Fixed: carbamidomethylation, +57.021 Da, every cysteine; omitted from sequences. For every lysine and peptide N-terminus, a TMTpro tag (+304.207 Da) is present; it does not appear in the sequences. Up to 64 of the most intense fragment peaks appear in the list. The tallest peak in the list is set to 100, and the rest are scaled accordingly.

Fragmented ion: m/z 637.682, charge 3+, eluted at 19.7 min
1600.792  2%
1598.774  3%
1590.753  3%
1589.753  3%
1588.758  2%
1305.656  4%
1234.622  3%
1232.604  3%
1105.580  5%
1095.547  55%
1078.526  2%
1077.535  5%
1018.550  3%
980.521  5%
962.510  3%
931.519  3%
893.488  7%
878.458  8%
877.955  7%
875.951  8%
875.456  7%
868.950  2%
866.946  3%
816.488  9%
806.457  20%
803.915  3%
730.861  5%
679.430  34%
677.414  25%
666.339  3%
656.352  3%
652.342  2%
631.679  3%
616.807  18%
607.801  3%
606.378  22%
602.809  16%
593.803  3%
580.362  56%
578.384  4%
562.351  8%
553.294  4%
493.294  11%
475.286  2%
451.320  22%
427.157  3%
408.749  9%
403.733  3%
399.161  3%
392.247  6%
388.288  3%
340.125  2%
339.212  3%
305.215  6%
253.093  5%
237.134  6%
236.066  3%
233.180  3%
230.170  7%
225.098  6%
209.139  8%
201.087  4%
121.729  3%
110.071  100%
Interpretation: STLAESSDHVEK (confidence 0.99)
PTMs: only the fixed ones
Formula: C69[13C]14H137N17[15N]4O29
Calculated mass: 1910.0242 Da
Matched intensity: 83%
Protein: Integrator complex assembly factor BRAT1 (BRAT1, Q6PJG6)
Species: Homo sapiens
Residues the ladder does not order: none
Fragment matches:
ion	m/z
imm. H	110.07
internal AE	201.09
internal HV-CO	209.14
internal DH-CO	225.10
internal HV	237.13
internal DH	253.09
intact tag	305.22
internal SDH	340.13
b1	392.25
y4++	408.75
internal SSDH	427.16
y1	451.32
b2-H2O	475.29
b2	493.29
y7++	553.29
y2-H2O	562.35
a3	578.38
y2	580.36
b3	606.38
b9-H2O++	607.80
b9++	616.81
p-H2O+++	631.68
b10++	666.34
b4	677.41
y3	679.43
b11++	730.86
b5	806.46
y4	816.49
b6	893.49
y5	931.52
b7-H2O	962.51
b7	980.52
y6	1018.55
b8-H2O	1077.54
b8	1095.55
y7	1105.58
b9	1232.60
y8	1234.62
y9	1305.66

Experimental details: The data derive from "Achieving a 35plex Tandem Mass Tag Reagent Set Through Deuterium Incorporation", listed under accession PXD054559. Organism of origin: Homo sapiens. Sample details: material: cells. Peptides were produced with trypsin as the protease. Fragmentation type: HCD.